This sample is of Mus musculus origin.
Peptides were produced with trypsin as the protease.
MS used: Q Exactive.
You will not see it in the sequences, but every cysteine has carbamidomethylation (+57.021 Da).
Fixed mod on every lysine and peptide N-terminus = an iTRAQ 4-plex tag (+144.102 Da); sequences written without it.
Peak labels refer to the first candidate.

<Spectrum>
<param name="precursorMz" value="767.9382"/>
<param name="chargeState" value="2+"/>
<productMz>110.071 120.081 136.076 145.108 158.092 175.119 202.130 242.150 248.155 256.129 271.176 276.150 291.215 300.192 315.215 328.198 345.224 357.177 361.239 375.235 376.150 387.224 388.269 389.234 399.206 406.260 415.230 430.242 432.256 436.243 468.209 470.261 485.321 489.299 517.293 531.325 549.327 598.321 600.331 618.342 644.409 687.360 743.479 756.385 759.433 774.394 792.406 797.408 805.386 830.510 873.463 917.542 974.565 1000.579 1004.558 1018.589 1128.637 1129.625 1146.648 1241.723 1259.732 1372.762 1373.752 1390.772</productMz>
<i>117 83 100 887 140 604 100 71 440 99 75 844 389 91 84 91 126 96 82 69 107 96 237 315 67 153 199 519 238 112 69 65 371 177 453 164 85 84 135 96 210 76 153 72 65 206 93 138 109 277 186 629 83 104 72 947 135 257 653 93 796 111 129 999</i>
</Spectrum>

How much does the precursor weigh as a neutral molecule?
1533.862 Da, from (m/z − 1.00728) × 2.

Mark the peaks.
y1 +R 175.12 | y3 +GL 345.22 | y4 +S 432.26 | y5 +V 531.33 | y6 +L 644.41 | y7 +V 743.48 | y8 +S 830.51 | y9 +S 917.54 | y10 +T 1018.59 | y11 +Q 1146.65 | y12 +L 1259.73 | b1 +M 276.15 | b2 +L 389.23 | b3 +Q 517.29 | b4 +T 618.34 | b6 +SS 792.41 | b8 +VL 1004.56 | y1-NH3 158.09 | y2-NH3 271.18 | y3-NH3 328.20 | y4-NH3 415.23 | y10-H2O 1000.58 | y11-H2O 1128.64 | y11-NH3 1129.63 | y12-H2O 1241.72 | b4-H2O 600.33 | b5-H2O 687.36 | b6-H2O 774.39 | b7-H2O 873.46 | a1 248.16 | a2 361.24 | a3 489.30 | parent-NH3++ 759.43 | int(LQ) 242.15 | int(SVL) 300.19 | int(SSVL) 387.22 | whole tag 145.11

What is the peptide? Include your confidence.
MLQTSSVLVSGLR, probability 99%

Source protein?
Ubiquitin-like modifier-activating enzyme 1 (Uba1, Q02053), residues 69 to 81.